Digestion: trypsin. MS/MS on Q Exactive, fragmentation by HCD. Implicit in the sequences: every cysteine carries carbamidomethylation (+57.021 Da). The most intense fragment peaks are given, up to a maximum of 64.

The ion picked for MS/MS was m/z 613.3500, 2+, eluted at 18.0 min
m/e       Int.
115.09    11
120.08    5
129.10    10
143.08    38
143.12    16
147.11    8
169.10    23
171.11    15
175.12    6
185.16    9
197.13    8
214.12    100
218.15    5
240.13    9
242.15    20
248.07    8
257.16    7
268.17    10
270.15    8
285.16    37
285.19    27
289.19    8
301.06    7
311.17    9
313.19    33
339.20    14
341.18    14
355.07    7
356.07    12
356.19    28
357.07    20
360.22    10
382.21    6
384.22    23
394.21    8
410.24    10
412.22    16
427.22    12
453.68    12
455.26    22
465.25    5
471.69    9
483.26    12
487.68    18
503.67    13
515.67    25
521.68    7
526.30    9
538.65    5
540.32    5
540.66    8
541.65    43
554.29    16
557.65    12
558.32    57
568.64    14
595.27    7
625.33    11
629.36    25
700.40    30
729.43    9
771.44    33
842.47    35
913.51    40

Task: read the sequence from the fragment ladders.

Precursor at m/z 613.3500 and 2+, hence neutral mass 1224.685 Da.

The y series is read from the C-terminus and starts from water plus a proton (19.018):
y1 147.11: +128.09 = K
y2 218.15: +71.04 = A
y3 289.19: +71.04 = A
y4 360.22: +71.03 = A
y6 558.32: +198.10 = a gap, perhaps P + T
y7 629.36: +71.04 = A
y8 700.40: +71.04 = A
y9 771.44: +71.04 = A
y10 842.47: +71.03 = A
y11 913.51: +71.04 = A
Subtract the last y ion from the whole peptide (MH+): 312.18 = tentatively R + R

The b ions, taken from the N-terminus, build up from a proton (1.007):
b2 143.08: +142.07 = tentatively A + A
b3 214.12: +71.04 = A
b4 313.19: +99.07 = V
b5 384.22: +71.03 = A
b6 455.26: +71.04 = A
b7 526.30: +71.04 = A

From these steps alone: <142.07>AVAAAAA<198.10>AAAK.

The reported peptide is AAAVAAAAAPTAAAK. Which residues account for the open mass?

Gap 142.07 -> AA (142.074)
Gap 198.10 -> PT (198.100)
Total: 1224.683 Da calculated, 1224.685 Da from the precursor.

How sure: 0.99
Peak annotations: a2 115.09, y1-H2O 129.10, b2 143.08, AV-CO internal 143.12, y1 147.11, AP internal 169.10, AV internal 171.11, b3 214.12, y2 218.15, AAP internal 240.13, AAV internal 242.15, APT internal 270.15, AAAA internal 285.16, a4 285.19, y3 289.19, AAAP internal 311.17, b4 313.19, AAPT internal 341.18, y4 360.22, b5 384.22, PTAAA internal 412.22, b6 455.26, b7 526.30, y6-H2O 540.32, y6 558.32, y7 629.36, y8 700.40, y9 771.44, y10 842.47, y11 913.51